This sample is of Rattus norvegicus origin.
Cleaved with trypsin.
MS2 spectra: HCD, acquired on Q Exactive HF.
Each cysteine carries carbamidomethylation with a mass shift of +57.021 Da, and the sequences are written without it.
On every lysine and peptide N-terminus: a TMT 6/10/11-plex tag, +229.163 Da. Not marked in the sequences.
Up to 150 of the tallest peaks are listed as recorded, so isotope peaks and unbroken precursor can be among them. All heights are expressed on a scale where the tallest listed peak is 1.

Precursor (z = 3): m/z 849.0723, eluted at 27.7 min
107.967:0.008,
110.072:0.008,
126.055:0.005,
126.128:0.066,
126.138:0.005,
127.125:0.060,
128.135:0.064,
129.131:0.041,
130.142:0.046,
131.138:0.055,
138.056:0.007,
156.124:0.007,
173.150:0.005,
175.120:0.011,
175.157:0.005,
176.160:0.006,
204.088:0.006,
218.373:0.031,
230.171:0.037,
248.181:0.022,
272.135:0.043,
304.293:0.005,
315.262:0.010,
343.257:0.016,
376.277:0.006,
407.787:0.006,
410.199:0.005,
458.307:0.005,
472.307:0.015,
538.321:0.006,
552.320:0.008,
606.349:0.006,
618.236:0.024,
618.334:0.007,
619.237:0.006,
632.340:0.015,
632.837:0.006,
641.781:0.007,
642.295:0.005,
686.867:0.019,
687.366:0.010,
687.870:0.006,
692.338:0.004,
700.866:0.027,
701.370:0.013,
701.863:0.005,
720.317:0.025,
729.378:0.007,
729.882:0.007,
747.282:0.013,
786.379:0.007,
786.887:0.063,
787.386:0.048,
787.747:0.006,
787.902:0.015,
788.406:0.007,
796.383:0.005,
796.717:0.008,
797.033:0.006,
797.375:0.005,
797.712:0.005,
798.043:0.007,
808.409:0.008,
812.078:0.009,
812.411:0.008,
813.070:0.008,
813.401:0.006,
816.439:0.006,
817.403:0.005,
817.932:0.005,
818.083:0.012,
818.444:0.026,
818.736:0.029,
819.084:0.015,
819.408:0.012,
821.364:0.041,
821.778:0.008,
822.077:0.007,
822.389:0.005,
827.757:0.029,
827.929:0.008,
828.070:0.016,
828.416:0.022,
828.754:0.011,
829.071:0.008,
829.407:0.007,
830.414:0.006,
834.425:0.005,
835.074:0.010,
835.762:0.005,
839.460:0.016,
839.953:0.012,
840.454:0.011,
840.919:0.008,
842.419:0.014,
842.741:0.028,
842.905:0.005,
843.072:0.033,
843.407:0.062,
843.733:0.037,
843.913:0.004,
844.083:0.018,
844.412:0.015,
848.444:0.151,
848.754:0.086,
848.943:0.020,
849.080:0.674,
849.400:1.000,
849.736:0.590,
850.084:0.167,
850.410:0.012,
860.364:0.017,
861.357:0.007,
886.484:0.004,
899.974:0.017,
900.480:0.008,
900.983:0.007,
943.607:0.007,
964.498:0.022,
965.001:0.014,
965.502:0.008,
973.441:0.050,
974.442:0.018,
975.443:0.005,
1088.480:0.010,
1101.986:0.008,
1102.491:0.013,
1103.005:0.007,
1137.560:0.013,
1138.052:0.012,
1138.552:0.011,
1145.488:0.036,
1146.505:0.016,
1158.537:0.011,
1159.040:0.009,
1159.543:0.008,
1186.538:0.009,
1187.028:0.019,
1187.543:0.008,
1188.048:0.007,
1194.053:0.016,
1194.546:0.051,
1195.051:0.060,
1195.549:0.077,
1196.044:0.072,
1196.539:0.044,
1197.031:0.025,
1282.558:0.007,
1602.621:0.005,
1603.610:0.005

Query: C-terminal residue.
That is arginine (R).

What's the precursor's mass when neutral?
2544.195 Da, calculated as (m/z − 1.00728) × 3.

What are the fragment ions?
175.120  y_1 +R
272.135  y_2 +D(-18.01)
618.236  y_5 +CAD
747.282  y_6 +E
860.364  y_7 +L
973.441  y_8 +L
1088.480  y_9 +D
1145.488  y_10 +G
1282.558  y_11 +H
641.781  y_11^2
1602.621  y_13 +CC
1101.986  y_16^2 +NKE
343.257  b_1 +I
407.787  b_3^2 +NK
943.607  b_4 +E
472.307  b_4^2
552.320  b_5^2 +C
632.340  b_6^2 +C
700.866  b_7^2 +H
729.378  b_8^2 +G
786.887  b_9^2 +D
899.974  b_11^2 +LL
964.498  b_12^2 +E
1137.560  b_15^2 +CAD
834.425  b_10-H2O^2
315.262  a_1
843.407  precursor-NH3^3
849.080  precursor^3
110.072  immonium H
230.171  cleaved tag
126.128  reporter ion
127.125  reporter ion
128.135  reporter ion
129.131  reporter ion
130.142  reporter ion
131.138  reporter ion
619.237  y_5 M+1
632.837  b_6^2 M+1
701.370  b_7^2 M+1
729.882  b_8^2 M+1
787.386  b_9^2 M+1
900.480  b_11^2 M+1
900.983  b_11^2 M+2
965.001  b_12^2 M+1
965.502  b_12^2 M+2
974.442  y_8 M+1
975.443  y_8 M+2
1102.491  y_16^2 M+1
1138.052  b_15^2 M+1
1138.552  b_15^2 M+2

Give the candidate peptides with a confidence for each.
1. INKECCHGDLLECADD(-18.01)R: 0.90

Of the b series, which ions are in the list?
b1, b3, b4, b5, b6, b7, b8, b9, b11, b12 and b15.